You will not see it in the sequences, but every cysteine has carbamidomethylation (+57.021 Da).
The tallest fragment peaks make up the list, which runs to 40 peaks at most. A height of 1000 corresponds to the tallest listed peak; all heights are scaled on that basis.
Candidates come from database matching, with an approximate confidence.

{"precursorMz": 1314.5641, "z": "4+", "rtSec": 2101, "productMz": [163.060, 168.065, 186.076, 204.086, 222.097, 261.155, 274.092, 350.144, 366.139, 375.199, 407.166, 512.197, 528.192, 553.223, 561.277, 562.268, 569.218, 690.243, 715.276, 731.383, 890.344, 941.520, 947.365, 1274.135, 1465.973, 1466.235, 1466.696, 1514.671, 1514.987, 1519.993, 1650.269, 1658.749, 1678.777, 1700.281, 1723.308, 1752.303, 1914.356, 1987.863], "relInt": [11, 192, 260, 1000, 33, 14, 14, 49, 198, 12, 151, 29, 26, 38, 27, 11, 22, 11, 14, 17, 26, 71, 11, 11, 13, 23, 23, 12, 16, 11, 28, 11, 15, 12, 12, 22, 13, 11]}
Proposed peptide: unassigned
Precursor neutral mass: 5254.227 Da

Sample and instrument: Enzyme used for proteolysis: trypsin. Fragmentation | HCD.